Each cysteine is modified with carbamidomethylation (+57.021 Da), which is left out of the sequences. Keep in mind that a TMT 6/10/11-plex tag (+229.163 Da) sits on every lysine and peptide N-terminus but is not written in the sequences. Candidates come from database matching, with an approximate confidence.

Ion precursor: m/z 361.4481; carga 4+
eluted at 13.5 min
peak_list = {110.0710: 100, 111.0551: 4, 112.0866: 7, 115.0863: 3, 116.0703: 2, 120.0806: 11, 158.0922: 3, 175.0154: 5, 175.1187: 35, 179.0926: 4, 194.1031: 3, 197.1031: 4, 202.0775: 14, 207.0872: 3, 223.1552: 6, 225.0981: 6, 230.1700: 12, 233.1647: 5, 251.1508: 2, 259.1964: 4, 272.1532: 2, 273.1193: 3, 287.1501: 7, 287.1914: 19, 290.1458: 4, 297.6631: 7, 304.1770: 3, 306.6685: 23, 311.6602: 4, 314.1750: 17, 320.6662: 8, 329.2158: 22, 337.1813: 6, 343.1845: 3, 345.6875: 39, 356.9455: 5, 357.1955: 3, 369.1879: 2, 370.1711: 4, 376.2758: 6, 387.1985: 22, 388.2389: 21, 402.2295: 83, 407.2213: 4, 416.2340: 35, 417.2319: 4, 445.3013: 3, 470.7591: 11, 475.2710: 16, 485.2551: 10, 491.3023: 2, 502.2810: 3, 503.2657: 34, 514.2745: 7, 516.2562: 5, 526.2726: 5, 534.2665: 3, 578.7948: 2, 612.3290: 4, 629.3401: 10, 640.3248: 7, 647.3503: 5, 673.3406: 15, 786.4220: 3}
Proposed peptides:
- GESHIFRPDR [0.50]
- GESHLFRPDR [0.50]
Labelled peaks under the best match: imm H at 110.0710, y6^2 at 402.2295, y5^2 at 345.6875, b2 at 416.2340, y1 at 175.1187, b3 at 503.2657, y3 at 387.1985, a2 at 388.2389, b1 at 287.1914, y7^3 at 314.1750, a3 at 475.2710, y5-NH3 at 673.3406, cleaved tag at 230.1700, y7^2 at 470.7591, imm F at 120.0806, b3-H2O at 485.2551, b4^2 at 320.6662, y8^2 at 514.2745, b4 at 640.3248, imm R-NH3 at 112.0866, int HI-CO at 223.1552, int SH at 225.0981, p-H2O^4 at 356.9455, int FRPD at 516.2562, y4-NH3 at 526.2726, int SH-CO at 197.1031, y2 at 290.1458, b4-H2O^2 at 311.6602, a4 at 612.3290, a1 at 259.1964, y3-NH3 at 370.1711, y8^3 at 343.1845, int FR at 304.1770, p-H2O^4+i at 357.1955, y3^2 at 194.1031, y1-NH3 at 158.0922, y6-NH3 at 786.4220, y2-NH3 at 273.1193, int SH-H2O at 207.0872, y9^2 at 578.7948, y3-H2O at 369.1879, y4^2 at 272.1532, int HI at 251.1508

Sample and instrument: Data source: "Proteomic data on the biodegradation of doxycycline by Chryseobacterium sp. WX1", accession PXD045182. The sample derives from Chryseobacterium sp. P567. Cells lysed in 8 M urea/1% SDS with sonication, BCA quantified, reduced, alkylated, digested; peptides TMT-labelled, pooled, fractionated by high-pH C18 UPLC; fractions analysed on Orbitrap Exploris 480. The sample: strain: WX1; material: cells; time: 24 h; medium: doxycycline degradation medium. Digestion was done with trypsin. Which instrument and fragmentation? Orbitrap Exploris 480 and HCD.